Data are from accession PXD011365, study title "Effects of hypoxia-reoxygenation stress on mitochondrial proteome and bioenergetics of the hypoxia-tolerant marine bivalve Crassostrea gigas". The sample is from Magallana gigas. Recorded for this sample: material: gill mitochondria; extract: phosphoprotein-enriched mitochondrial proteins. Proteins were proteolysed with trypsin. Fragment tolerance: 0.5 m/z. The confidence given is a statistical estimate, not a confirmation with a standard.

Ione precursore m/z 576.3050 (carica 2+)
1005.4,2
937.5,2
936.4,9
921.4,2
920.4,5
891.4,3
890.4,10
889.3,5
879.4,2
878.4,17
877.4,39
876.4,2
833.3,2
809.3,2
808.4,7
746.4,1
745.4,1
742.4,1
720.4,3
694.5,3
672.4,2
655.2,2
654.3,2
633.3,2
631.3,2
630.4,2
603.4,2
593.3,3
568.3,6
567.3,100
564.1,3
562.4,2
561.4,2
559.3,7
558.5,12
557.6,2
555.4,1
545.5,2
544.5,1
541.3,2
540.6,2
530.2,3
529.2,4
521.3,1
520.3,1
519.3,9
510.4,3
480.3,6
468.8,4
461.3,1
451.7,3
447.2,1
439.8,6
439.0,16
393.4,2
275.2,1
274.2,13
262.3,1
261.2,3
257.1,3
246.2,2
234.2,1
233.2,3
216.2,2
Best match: NTQNTISFVK
Estimated confidence: 0.99
Modified residues: none
Theoretical neutral mass: 1150.5982 Da
Mass error: -2.4 ppm
Explained intensity: 43%
Bonds covered: 8 of 9
Neutral mass: 1150.595 Da
Marked peaks: 393.4: y3, 468.8: y8++, 480.3: y4, 519.3: y9++, 541.3: b5-H2O, 567.3: precursor-H2O++, 593.3: y5, 672.4: b6, 694.5: y6, 808.4: y7, 809.3: y7 iso1, 889.3: b8-NH3, 936.4: y8, 937.5: y8 iso1, 1005.4: b9